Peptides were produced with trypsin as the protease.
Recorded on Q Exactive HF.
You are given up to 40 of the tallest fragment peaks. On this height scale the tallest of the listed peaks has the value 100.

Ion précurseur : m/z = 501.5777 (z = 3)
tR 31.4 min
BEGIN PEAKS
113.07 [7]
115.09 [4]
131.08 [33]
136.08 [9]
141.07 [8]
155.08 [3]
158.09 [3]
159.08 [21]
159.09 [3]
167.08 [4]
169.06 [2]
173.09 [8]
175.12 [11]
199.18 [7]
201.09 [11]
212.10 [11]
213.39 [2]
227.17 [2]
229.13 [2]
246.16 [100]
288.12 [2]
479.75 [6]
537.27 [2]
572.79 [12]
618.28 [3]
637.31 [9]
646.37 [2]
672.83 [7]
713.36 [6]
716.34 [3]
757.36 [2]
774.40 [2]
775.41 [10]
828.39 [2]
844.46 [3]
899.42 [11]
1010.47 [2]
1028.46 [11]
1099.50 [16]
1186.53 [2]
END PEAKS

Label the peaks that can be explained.
y1 175.12; y2 246.16; y6 618.28; y9²⁺ 479.75; y10²⁺ 537.27; y11²⁺ 572.79; y12²⁺ 637.31; y13²⁺ 672.83; y14²⁺ 716.34; b2 159.08; y1-NH3 158.09; y2-NH3 229.13; y7-NH3 757.36; b2-H2O 141.07; b3-H2O 212.10; a2 131.08; int AE-CO 173.09; int AE 201.09

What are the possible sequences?
ASAEADAIRAEGDAR
Confidence: secure

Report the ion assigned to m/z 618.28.
The peak at m/z 618.28 is the ion y6, which here means the last 6 residues (AEGDAR), charge 1+.